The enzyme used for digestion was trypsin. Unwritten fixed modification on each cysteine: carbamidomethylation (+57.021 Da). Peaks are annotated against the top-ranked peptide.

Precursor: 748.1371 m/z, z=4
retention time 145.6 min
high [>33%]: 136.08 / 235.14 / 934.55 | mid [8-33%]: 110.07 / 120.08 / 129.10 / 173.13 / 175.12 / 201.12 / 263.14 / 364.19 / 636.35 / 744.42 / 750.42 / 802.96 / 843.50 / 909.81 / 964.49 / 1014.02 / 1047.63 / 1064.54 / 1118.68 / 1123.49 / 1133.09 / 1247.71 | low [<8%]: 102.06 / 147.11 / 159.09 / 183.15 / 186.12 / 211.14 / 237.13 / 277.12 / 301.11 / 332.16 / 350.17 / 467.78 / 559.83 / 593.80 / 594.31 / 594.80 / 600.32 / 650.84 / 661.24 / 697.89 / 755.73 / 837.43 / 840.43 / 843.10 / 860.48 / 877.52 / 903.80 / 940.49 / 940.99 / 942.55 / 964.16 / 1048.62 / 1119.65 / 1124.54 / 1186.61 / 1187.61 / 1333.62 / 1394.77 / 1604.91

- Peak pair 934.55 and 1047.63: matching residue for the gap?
  Gap 113.08: leucine or isoleucine (L/I), residue mass 113.08.

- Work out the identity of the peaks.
  136.08	Imm-Y
235.14	a2
934.55	y8
120.08	Imm-F
802.96	y14²⁺
263.14	b2
636.35	y5
1064.54	y18²⁺
1133.09	y19²⁺
1047.63	y9
1247.71	y11
364.19	int YSI
201.12	int SI
1118.68	y10
909.81	y23³⁺
110.07	Imm-H
964.49	y24³⁺ M+1
173.13	int SI-CO
1014.02	y17²⁺
175.12	y1
755.73	y19³⁺
1394.77	y12
697.89	y12²⁺
186.12	int GK
940.99	y16²⁺ M+1
277.12	int FE
877.52	y7
237.13	int VH
102.06	Imm-E
467.78	y8²⁺
332.16	b3-H2O
843.10	y21³⁺
183.15	int PL-CO
860.48	y15²⁺
1604.91	y14
211.14	int PL
940.49	y16²⁺
350.17	b3
964.16	y24³⁺
559.83	y10²⁺

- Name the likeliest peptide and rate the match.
  VYSIYVHTFCDPLFEAIGKIFSNIR - 0.99

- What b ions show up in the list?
  b2 and b3.